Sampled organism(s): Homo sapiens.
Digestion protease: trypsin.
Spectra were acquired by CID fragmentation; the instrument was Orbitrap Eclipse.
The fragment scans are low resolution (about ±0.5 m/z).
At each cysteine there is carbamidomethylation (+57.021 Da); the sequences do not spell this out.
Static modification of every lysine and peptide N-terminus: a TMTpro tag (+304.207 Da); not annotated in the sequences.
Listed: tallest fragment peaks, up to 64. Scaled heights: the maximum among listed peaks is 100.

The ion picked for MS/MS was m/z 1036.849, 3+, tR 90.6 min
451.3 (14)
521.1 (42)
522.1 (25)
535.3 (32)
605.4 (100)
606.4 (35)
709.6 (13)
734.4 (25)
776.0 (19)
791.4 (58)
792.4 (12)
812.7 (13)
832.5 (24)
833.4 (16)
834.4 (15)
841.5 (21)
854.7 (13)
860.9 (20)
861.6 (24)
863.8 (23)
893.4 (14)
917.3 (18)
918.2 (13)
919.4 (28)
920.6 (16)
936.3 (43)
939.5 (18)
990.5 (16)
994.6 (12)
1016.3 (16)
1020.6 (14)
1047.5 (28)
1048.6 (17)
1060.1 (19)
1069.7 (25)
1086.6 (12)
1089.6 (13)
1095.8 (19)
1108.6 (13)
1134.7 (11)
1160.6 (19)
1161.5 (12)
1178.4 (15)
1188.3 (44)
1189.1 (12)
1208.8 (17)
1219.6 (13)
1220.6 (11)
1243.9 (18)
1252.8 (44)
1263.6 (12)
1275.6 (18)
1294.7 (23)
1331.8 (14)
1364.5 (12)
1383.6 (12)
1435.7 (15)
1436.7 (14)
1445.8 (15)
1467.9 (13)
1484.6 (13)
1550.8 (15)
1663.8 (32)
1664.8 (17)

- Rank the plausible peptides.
  TEPMAWNETADLGLDIGAQGEPLGYR
Posterior probability: 0.99
Also possible: nothing close

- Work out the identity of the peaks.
  535.3 b2
605.4 y5
606.4 y5 isotope
734.4 y6
791.4 y7
792.4 y7 isotope
860.9 b13^2
917.3 b14^2
919.4 y8
920.6 y8 isotope
990.5 y9
1020.6 b6
1047.5 y10
1048.6 y10 isotope
1060.1 b17^2
1086.6 b18-H2O^2
1095.8 b18^2
1134.7 b7
1160.6 y11
1161.5 y11 isotope
1188.3 b20^2
1252.8 b21^2
1263.6 b8
1275.6 y12
1435.7 b10
1436.7 b10 isotope
1445.8 y14
1467.9 b25^2
1550.8 b11
1663.8 b12
1664.8 b12 isotope